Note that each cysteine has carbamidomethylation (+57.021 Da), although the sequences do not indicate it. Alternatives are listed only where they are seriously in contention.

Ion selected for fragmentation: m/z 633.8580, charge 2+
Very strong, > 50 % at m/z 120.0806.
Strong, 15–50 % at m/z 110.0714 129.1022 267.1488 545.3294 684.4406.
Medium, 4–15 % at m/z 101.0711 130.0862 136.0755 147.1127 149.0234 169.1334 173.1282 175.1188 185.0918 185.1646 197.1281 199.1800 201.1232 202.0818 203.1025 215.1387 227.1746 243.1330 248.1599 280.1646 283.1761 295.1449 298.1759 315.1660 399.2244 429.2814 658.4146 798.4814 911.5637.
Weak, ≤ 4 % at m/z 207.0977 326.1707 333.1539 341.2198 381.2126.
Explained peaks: 147.11 [y1], 248.16 [y2], 545.33 [y5], 658.41 [y6], 295.14 [b2], 129.10 [y1-H2O], 130.09 [y1-NH3], 267.15 [a2], 173.13 [int(SI-CO)], 185.09 [int(PS)], 197.13 [int(IT-H2O)], 199.18 [int(II-CO)], 201.12 [int(SI)], 202.08 [int(NS)], 215.14 [int(IT)], 227.17 [int(II)], 280.16 [int(IPS-H2O)], 298.18 [int(IPS)], 315.17 [int(NSI)], 399.22 [int(PSIT)], 120.08 [imm. F]
Candidate peptides:
* FFNSIIPSITK: high, 99%
Calculated mass: 1265.7020 Da
Backbone bonds with an ion: 5 of 10
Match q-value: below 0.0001
Protein match: Methionine--tRNA ligase, cytoplasmic (A0A3Q0KET6)
Residues whose order the peaks leave open: N3-I5, P7-I9

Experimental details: Source species: Schistosoma mansoni. Conditions of this sample: material: male head; time: adult, 45 days after mouse infection; sex: male. Proteolytic enzyme: trypsin.